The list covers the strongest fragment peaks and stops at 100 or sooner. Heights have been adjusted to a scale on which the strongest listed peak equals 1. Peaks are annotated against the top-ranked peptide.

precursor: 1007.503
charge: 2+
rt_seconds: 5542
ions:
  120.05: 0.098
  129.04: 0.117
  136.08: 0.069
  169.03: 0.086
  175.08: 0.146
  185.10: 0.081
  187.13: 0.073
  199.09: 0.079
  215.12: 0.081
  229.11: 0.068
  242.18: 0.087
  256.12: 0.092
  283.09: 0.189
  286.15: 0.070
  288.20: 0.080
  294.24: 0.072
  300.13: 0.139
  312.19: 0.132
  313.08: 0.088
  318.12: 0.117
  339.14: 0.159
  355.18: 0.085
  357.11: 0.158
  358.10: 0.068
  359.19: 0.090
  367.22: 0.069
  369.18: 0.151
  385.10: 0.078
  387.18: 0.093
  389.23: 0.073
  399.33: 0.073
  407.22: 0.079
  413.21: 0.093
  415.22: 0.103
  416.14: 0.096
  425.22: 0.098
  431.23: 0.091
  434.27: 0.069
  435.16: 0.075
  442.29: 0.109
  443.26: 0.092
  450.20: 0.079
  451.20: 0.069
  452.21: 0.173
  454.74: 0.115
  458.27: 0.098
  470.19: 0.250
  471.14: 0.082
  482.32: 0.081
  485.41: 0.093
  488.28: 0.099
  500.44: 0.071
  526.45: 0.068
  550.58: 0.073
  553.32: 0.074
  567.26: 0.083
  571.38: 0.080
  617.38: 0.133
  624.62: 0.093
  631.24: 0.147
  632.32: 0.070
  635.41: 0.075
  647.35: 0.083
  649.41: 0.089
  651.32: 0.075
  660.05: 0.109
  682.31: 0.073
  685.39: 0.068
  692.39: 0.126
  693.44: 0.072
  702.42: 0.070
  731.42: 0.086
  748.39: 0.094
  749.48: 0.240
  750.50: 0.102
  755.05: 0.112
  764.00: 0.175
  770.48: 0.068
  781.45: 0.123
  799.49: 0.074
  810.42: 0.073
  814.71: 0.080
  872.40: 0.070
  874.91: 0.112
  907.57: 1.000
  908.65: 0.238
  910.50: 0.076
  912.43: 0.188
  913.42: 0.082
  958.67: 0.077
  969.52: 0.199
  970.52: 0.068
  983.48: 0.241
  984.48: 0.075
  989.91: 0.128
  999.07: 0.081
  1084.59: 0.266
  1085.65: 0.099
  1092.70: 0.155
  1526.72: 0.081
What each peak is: 175.08 [y1 +R]; 635.41 [y5]; 692.39 [y6 +G]; 749.48 [y7 +G]; 912.43 [y8 +Y]; 983.48 [y9 +A]; 1084.59 [y10 +T]; 764.00 [y14++]; 286.15 [b3 +LDG]; 387.18 [b4 +T]; 799.49 [b8]; 617.38 [y5-H2O]; 731.42 [y7-H2O]; 369.18 [b4-H2O]; 470.19 [b5-H2O]; 567.26 [b6-H2O]; 781.45 [b8-H2O]; 359.19 [y3 or a4]; 488.28 [b5 or y4]; 1526.72 [y14 or b15]; 120.05 [imm(F)]; 136.08 [imm(Y)]; 471.14 [b5-H2O 13C]; 693.44 [y6 13C]; 750.50 [y7 13C]; 913.42 [y8 13C]; 984.48 [y9 13C]; 1085.65 [y10 13C]
Top candidate: LDGTTPTLMTAYGGFEIAR
Probability: 99%
Mods: none
Backbone bonds with an ion: 11 of 18
Observed mass: 2012.991 Da

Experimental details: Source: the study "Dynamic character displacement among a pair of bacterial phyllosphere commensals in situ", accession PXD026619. The study covers Rhizobium sp. Leaf68 and Sphingomonas sp. Leaf257. The proteins were cleaved with trypsin. Instrument = Orbitrap Fusion; fragmentation = HCD. Low-resolution MS/MS; allow 0.5 m/z on fragment masses.